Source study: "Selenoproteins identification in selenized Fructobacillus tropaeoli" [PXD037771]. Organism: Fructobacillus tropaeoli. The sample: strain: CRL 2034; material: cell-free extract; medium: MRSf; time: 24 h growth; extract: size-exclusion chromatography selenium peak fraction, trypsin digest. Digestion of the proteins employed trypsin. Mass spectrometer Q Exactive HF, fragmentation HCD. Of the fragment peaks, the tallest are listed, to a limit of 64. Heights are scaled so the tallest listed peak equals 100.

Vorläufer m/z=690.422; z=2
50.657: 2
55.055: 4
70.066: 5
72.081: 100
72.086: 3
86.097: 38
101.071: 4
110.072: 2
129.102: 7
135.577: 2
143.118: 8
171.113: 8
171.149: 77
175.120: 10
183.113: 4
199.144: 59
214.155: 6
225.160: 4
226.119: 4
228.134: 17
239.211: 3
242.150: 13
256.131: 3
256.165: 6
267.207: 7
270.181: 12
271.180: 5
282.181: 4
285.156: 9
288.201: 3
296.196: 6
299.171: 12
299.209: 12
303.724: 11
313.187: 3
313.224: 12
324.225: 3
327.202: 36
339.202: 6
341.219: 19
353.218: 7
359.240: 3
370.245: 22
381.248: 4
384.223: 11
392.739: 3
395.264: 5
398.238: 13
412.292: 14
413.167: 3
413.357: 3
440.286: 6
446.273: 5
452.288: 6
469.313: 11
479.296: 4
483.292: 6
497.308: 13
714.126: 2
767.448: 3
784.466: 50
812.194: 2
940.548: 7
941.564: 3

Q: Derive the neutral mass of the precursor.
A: It comes to 1378.829 Da, via (m/z − 1.00728) × 2.

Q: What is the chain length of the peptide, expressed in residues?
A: Peptide length = 14 residues.

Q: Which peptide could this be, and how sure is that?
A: VVAGIGVPQLSAIR
Assignment confidence: 99%
Other contenders: -

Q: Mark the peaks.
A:
Imm-P	70.066
Imm-V	72.081
Imm-L/I	86.097
Imm-Q	101.071
VA-CO internal	143.118
VA internal	171.113
a2	171.149
y1	175.120
b2	199.144
QL-CO internal	214.155
PQ internal	226.119
VAG internal	228.134
QL internal	242.150
b3	270.181
y2-NH3	271.180
y2	288.201
AGIG internal	299.171
a4	299.209
b4	327.202
PQL internal	339.202
VAGI internal	341.219
y3	359.240
y7-NH3 2+	384.223
y7 2+	392.739
a5	412.292
b5	440.286
y4	446.273
a6	469.313
b6-H2O	479.296
b6	497.308
y7-NH3	767.448
y7	784.466
y9	940.548

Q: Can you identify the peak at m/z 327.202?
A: m/z 327.202: b4, the first 4 residues (VVAG), charge 1+.

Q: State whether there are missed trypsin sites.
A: No missed sites.